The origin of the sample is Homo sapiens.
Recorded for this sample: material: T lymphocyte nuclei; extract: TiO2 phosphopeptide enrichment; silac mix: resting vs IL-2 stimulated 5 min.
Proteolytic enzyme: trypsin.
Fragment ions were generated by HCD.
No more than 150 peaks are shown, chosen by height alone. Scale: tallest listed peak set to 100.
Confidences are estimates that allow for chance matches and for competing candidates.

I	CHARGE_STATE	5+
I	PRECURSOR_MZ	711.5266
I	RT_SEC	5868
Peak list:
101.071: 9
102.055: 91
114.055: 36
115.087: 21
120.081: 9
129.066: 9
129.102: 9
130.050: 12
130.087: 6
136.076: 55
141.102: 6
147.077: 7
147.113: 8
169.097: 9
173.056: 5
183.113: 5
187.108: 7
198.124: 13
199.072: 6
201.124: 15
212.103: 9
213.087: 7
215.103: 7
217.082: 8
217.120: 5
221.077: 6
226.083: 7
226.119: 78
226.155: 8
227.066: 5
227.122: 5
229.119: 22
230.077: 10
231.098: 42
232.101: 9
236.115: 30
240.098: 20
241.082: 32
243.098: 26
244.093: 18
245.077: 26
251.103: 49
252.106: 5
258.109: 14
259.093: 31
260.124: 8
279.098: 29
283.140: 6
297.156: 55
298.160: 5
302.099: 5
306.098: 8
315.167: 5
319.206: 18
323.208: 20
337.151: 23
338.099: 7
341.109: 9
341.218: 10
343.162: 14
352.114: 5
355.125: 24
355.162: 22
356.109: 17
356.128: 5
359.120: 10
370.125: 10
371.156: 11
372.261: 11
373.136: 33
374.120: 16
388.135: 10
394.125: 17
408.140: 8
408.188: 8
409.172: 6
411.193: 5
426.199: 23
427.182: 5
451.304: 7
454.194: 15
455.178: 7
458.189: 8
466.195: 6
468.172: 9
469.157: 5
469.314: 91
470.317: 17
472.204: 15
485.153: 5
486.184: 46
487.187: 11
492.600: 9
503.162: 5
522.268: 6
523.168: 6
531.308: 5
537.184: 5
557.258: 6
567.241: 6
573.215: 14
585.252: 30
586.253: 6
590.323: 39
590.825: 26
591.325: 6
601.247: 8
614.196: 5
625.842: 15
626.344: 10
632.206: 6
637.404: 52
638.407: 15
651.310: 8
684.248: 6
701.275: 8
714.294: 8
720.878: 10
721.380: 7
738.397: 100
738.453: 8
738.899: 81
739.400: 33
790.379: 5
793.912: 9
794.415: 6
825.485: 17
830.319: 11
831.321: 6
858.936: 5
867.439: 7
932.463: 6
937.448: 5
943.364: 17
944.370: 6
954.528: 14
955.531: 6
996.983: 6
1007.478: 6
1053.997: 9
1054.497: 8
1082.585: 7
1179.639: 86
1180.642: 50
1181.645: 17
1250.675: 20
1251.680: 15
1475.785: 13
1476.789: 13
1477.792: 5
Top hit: (ac)-AEQDVENDLLDYDEEEEPQAPQESTPAPPKK
Conf.: 0.99
Modified residues: acetylation on the N-terminus; Calculated mass: 3552.5904 Da; Precursor error: +1.8 ppm; Explained intensity: 85%; Protein match: ATP-dependent RNA helicase DDX39A (DDX39A, O00148); Observed mass: 3552.597 Da; Order not shown by the fragments: N7-D8, L9-Y12, D13-E15, P18-Q19, P26-A27, P29-K30
Peak identities: y(14)^2 = 738.397, imm E = 102.055, y(4) = 469.314, y(11) = 1179.639, y(14)^2+i = 738.899, int(PQ) = 226.119, imm Y = 136.076, int(PQA) = 297.156, y(6) = 637.404, y(11)+i = 1180.642, int(DY-CO) = 251.103, b(4) = 486.184, int(EE-CO) = 231.098, y(11)^2 = 590.323, b(1) = 114.055, y(14)^2+2i = 739.400, int(EQD) = 373.136, int(EE-H2O) = 241.082, int(EE) = 259.093, b(5) = 585.252, int(DY) = 279.098, int(DE) = 245.077, b(2) = 243.098, y(11)^2+i = 590.825, int(EQD-H2O) = 355.125, int(EPQ-H2O) = 337.151, int(EPQA) = 426.199, int(VE) = 229.119, int(EPQ) = 355.162, int(PPK) = 323.208, y(12) = 1250.675, int(EQ-H2O) = 240.098, y(6)^2 = 319.206, int(QD) = 244.093, y(4)+i = 470.317, y(8) = 825.485, y(11)+2i = 1181.645, int(DEE-H2O) = 356.109, int(DYD) = 394.125, b(8) = 943.364, int(DEE) = 374.120, int(EQDV) = 472.204, y(12)+i = 1251.680, y(12)^2 = 625.842, int(VE-CO) = 201.124, y(6)+i = 638.407, int(EQ) = 258.109, y(9) = 954.528, a(3) = 343.162, y(14)+i = 1476.789, y(14) = 1475.785, int(PQ-CO) = 198.124, b(4)+i = 487.187, y(3) = 372.261, b(3) = 371.156, int(ND) = 230.077, int(EEE) = 388.135, int(END) = 359.120, int(EEE-H2O) = 370.125, y(12)^2+i = 626.344, y(14)^3 = 492.600, imm Q = 101.071, y(15)-H2O^2 = 793.912, y(19)^2 = 1053.997, int(AP) = 169.097, int(END-H2O) = 341.109, b(4)-H2O = 468.172, int(EE-CO)+i = 232.101, y(1)-H2O = 129.102, int(ES) = 217.082, a(4) = 458.189, int(PK) = 226.155, b(6) = 714.294, y(7) = 738.453, y(1) = 147.113, int(PQAPQE) = 651.310, y(19)^2+i = 1054.497, int(YDE) = 408.140, y(16)^2 = 867.439, y(10) = 1082.585, a(2) = 215.103, y(4)-H2O = 451.304, int(DYDE) = 523.168, b(8)+i = 944.370, y(11)^2+2i = 591.325, y(1)-NH3 = 130.087, b(5)+i = 586.253, int(ES-H2O) = 199.072, y(9)+i = 955.531, int(AP-CO) = 141.102, b(5)-H2O = 567.241, y(15)-H2O^2+i = 794.415, int(PQAPQ) = 522.268, a(5) = 557.258, int(DEEE) = 503.162, y(14)+2i = 1477.792, int(PQ)+i = 227.122, b(4)-NH3 = 469.157, int(YDEE) = 537.184, int(DY-CO)+i = 252.106, int(DE-H2O) = 227.066, int(PQA)+i = 298.160, int(EQD-H2O)+i = 356.128